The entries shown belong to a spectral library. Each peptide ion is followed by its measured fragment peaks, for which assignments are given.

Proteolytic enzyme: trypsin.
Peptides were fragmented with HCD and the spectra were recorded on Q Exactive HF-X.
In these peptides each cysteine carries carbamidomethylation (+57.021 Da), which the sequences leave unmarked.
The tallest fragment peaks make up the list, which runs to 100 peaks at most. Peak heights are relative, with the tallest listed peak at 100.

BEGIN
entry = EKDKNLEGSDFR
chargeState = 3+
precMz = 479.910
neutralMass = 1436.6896
mass, height %, Annotation
101.073, 5, 
102.057, 16, a1
120.083, 3, immonium F
129.104, 54, 
136.077, 4, 
147.115, 5, 
155.084, 8, 
158.095, 4, y1-NH3
175.121, 18, y1
183.079, 5, 
184.074, 12, 
186.126, 6, 
195.043, 6, 
200.105, 3, 
200.142, 3, 
201.101, 3, 
212.070, 17, 
215.141, 3, 
216.768, 3, 
222.127, 4, 
226.122, 6, 
229.097, 45, 
240.137, 15, b2-H2O
243.140, 3, 
244.133, 5, 
262.631, 3, y4++
264.113, 5, 
266.116, 7, 
283.144, 6, 
289.166, 9, 
290.151, 3, 
290.644, 8, 
292.107, 9, 
294.113, 6, 
299.157, 5, b5-H2O++
300.940, 5, 
311.139, 13, 
322.191, 100, y2
328.165, 12, 
333.190, 7, 
341.702, 30, 
347.187, 7, 
350.706, 4, 
355.167, 6, b3-H2O
355.702, 6, b6-H2O++
359.244, 3, 
366.212, 7, 
383.716, 5, 
388.707, 6, 
397.711, 6, 
402.250, 10, 
406.224, 11, 
412.197, 3, 
420.224, 6, b7-H2O++
436.896, 3, y11+++
437.220, 10, y3
447.243, 15, 
447.577, 22, 
451.271, 5, 
454.227, 4, 
463.227, 5, 
467.903, 6, 
468.234, 8, 
471.741, 4, 
473.907, 20, p-H2O+++
483.263, 5, b4-H2O
488.288, 4, 
503.300, 39, 
510.236, 4, 
515.789, 4, 
524.257, 10, y4
549.761, 5, b10-H2O++
562.800, 3, 
563.267, 4, y5-H2O
566.297, 3, 
567.308, 5, 
571.305, 5, 
571.805, 6, 
579.296, 4, 
580.281, 8, 
581.276, 84, y5
590.790, 8, y10++
597.306, 10, b5-H2O
598.298, 4, b5-NH3
603.318, 9, 
614.335, 11, 
615.325, 6, b5
632.344, 68, 
666.368, 3, 
692.302, 11, y6-H2O
708.338, 5, 
710.310, 27, y6
720.304, 3, 
726.349, 3, 
731.414, 45, 
823.407, 6, y7
828.433, 3, 
855.440, 6, 
856.431, 4, 
937.440, 5, y8
END
Certainty: 99%

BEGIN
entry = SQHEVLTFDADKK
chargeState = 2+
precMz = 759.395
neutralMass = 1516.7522
mass, height %, Annotation
101.073, 3, immonium Q
105.068, 7, 
110.073, 25, immonium H
129.104, 30, y1-H2O
130.088, 5, y1-NH3
138.068, 2, 
139.023, 3, 
147.115, 13, y1
175.122, 3, 
181.064, 3, 
199.073, 3, b2-NH3
215.143, 4, int LT
216.101, 11, b2
226.122, 5, 
239.116, 2, int HE-CO
244.132, 6, int DK
249.101, 4, int HE-H2O
257.201, 4, y2-H2O
262.155, 18, 
267.113, 15, int HE
275.212, 31, y2
300.934, 3, 
318.123, 2, 
320.147, 5, 
335.150, 13, b3-H2O
336.143, 2, 
348.171, 3, int HEV-H2O
350.056, 2, 
353.159, 24, b3
366.182, 6, int HEV
371.198, 8, 
385.094, 100, 
387.091, 8, 
390.239, 4, y3
400.105, 73, 
402.102, 7, 
408.231, 2, 
423.168, 2, 
426.085, 5, 
443.111, 2, 
443.263, 2, y4-H2O
449.171, 2, int FDAD
454.210, 4, a4
461.278, 13, y4
479.269, 3, int HEVL
482.206, 31, b4
484.275, 2, 
537.273, 3, 
550.221, 2, 
553.282, 3, a5
563.267, 2, b5-H2O
567.291, 5, 
576.309, 6, y5
581.276, 25, b5
593.347, 2, 
603.327, 3, 
621.342, 4, 
642.841, 3, y11-H2O++
643.341, 4, y11-H2O++ 13C
645.378, 5, 
651.847, 50, y11++
694.361, 13, b6
707.369, 4, y12-NH3++
716.392, 6, 
723.377, 7, y6
725.398, 25, 
726.887, 2, 
732.388, 2, 
732.871, 6, 
733.373, 6, 
741.386, 2, 
742.380, 5, 
749.430, 43, 
750.887, 8, p-NH3++
751.404, 5, 
777.400, 3, b7-H2O
788.409, 2, 
795.409, 4, b7
824.426, 16, y7
829.452, 13, 
842.417, 2, 
919.490, 2, 
924.464, 3, b8-H2O
937.511, 22, y8
942.474, 2, b8
966.513, 5, 
1018.562, 2, y9-H2O
1028.484, 5, 
1036.582, 21, y9
1038.570, 3, 
1057.511, 4, b9
1058.492, 2, 
1075.514, 2, 
1076.525, 4, 
1128.540, 2, b10
1134.575, 3, 
1147.615, 3, y10-H2O
1165.624, 18, y10
1243.579, 7, b11
1302.689, 9, y11
END
Certainty: 99%

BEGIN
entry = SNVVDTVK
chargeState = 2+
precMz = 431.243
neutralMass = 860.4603
mass, height %, Annotation
101.072, 8, 
110.073, 11, 
113.073, 12, 
115.052, 10, 
120.083, 6, 
129.104, 40, y1-H2O
130.088, 16, y1-NH3
131.083, 29, 
136.063, 13, 
136.077, 38, 
141.068, 8, 
141.104, 7, 
147.115, 39, y1
157.063, 22, 
159.078, 22, 
159.094, 14, 
167.047, 6, 
170.062, 5, 
174.090, 12, a2
175.121, 9, 
180.108, 5, 
182.131, 7, 
183.116, 30, 
185.058, 19, b2-NH3
185.167, 10, 
186.127, 11, 
200.142, 16, 
202.085, 100, b2
204.137, 21, 
210.089, 5, 
211.110, 19, 
214.121, 5, 
227.106, 6, 
228.101, 6, 
228.137, 26, 
235.147, 16, 
244.169, 11, 
246.185, 12, y2
256.133, 32, 
278.155, 5, 
284.128, 8, b3-NH3
287.138, 6, 
298.143, 9, int VDT-H2O
299.142, 6, 
300.950, 6, 
301.155, 8, b3
316.155, 7, int VDT
316.659, 8, 
317.163, 19, 
317.223, 14, 
342.709, 7, 
347.233, 19, y3
355.163, 16, 
355.202, 36, 
357.159, 11, 
359.210, 16, 
360.205, 9, 
384.228, 6, 
386.214, 10, 
388.209, 5, 
389.197, 6, 
395.230, 14, 
397.213, 9, 
406.216, 6, 
407.219, 7, 
408.216, 6, 
415.225, 9, int VVDT
416.289, 12, 
421.742, 12, 
444.251, 6, y4-H2O
446.245, 10, 
462.262, 70, y4
474.272, 6, 
475.259, 20, 
476.758, 7, 
482.278, 6, 
487.209, 6, 
527.324, 5, 
534.043, 5, 
543.261, 6, 
544.351, 10, 
554.376, 14, 
558.289, 10, 
560.286, 17, 
561.333, 70, y5
587.326, 6, 
605.305, 5, 
615.396, 10, 
632.318, 28, 
633.320, 77, 
634.315, 31, 
647.344, 5, 
648.346, 7, 
652.389, 8, 
660.401, 48, y6
674.370, 12, 
702.424, 26, 
718.387, 7, 
747.367, 10, 
757.410, 7, 
END
Certainty: 99%